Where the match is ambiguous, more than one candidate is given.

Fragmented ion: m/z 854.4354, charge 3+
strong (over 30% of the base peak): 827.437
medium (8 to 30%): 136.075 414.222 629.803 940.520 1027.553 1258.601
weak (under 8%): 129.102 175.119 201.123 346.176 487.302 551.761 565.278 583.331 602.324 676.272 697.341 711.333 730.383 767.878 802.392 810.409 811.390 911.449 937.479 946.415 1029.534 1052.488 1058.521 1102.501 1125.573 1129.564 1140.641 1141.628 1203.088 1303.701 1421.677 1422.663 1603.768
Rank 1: GVGVNRPGC[+71.0371]FAEYLSIPQDNVVR
Reliability: likely, 70%
Matched peaks: 129.102 is a2 | 136.075 is Y immonium | 175.119 is y1 | 201.123 is LS internal | 414.222 is y7^2+ | 487.302 is y4 | 565.278 is b11^2+ | 583.331 is b6 | 602.324 is y5 | 629.803 is b12^2+ | 676.272 is PGC[+71.0371]FAE internal | 711.333 is b13^2+ | 730.383 is y6 | 767.878 is b14^2+ | 802.392 is b15-H2O^2+ | 810.409 is y7-NH3 | 811.390 is b15^2+ | 827.437 is y7 | 911.449 is b9 | 940.520 is y8 | 1027.553 is y9 | 1058.521 is b10 | 1129.564 is b11 | 1140.641 is y10 | 1258.601 is b12 | 1303.701 is y11 | 1603.768 is b15-H2O

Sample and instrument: The sample analysed here came from Akkermansia muciniphila ATCC BAA-835. Sample details: strain: MucT (ATCC BAA-835); material: cells; medium: basal medium; treatment: vehicle control; time: 12 h. The peptides result from digestion with trypsin. Acquired on Orbitrap Exploris 480 with HCD.